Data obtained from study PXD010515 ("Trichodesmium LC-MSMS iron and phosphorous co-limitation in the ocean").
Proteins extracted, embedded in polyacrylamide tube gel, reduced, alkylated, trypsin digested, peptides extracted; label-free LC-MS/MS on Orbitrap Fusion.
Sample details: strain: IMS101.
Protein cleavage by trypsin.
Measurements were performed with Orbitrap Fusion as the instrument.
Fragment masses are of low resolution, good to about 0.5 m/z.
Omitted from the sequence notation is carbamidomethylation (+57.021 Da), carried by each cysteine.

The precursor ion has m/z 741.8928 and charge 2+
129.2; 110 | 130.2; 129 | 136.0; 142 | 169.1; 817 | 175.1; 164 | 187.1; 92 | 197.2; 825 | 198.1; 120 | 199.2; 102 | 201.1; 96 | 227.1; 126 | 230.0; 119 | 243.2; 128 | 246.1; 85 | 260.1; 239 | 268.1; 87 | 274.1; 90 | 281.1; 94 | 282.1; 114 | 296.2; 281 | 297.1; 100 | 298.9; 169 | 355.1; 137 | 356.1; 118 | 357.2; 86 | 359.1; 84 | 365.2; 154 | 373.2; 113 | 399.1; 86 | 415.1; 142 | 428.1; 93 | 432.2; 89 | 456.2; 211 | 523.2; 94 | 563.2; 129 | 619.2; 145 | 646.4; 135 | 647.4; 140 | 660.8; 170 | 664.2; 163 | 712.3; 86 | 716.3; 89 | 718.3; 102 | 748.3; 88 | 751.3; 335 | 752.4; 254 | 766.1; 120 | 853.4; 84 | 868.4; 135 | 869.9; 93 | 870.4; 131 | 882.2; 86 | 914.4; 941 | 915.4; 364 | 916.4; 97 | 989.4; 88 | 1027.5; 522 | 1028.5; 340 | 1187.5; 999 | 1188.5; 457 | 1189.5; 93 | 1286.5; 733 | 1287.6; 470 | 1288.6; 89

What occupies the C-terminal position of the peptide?
Arginine, R.

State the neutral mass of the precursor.
It comes to 1481.771 Da, via (m/z − 1.00728) × 2.

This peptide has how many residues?
12 residues in total.

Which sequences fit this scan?
PVVCIYSTFLQR (99%)

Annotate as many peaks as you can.
imm(Y) at 136.0; a2+ at 169.1; y1+ at 175.1; b2+ at 197.2; a3+ at 268.1; b3+ at 296.2; y3-NH3+ at 399.1; a4+ at 428.1; b4+ at 456.2; y4+ at 563.2; y5-H2O+ at 646.4; y5-NH3+ at 647.4; y5+ at 664.2; y6+ at 751.3; y7+ at 914.4; y7+ iso1 at 915.4; y8+ at 1027.5; y8+ iso1 at 1028.5; y9+ at 1187.5; y9+ iso1 at 1188.5; y10+ at 1286.5; y10+ iso1 at 1287.6

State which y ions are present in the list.
y1, y4, y5, y6, y7, y8, y9 and y10.

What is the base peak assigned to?
The peak at m/z 1187.5 belongs to y9+, i.e. the last 9 residues (CIYSTFLQR), charge 1+.

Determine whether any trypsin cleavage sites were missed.
No.

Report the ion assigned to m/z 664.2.
m/z 664.2 is labelled y5+, which refers to the last 5 residues (TFLQR), charge 1+.